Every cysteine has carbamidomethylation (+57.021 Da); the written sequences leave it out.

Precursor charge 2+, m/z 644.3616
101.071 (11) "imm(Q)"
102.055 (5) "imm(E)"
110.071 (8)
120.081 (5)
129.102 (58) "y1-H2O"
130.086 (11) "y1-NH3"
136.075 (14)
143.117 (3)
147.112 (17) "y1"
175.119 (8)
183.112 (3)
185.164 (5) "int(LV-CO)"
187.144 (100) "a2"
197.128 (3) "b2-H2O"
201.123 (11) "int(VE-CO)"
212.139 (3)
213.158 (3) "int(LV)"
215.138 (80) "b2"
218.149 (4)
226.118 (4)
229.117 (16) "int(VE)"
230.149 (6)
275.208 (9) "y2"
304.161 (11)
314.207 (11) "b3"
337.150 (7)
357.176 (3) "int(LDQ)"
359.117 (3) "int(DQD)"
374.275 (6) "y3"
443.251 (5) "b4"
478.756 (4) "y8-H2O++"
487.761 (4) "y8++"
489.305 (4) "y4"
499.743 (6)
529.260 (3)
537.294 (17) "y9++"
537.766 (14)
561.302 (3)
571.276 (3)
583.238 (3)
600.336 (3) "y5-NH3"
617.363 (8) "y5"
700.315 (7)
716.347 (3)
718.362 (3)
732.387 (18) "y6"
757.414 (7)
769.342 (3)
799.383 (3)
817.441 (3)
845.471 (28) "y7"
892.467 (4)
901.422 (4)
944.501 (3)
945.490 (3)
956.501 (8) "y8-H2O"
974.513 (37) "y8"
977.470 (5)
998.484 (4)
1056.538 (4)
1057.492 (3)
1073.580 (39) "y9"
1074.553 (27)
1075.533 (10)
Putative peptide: TLVELDQDVKK (0.99)
PTMs: none | Precursor mass error: +0.4 ppm | Share of listed intensity explained: 72% | Protein: Coiled-coil domain-containing protein 40 (CCDC40, Q4G0X9) | Protein's organism: Homo sapiens | Precursor neutral mass: 1286.709 Da | Order not shown by the fragments: T1-L2

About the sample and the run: Derived from Homo sapiens. Conditions of this sample: material: ejaculated spermatozoa. Proteolysis was carried out with trypsin. Fragmentation = HCD.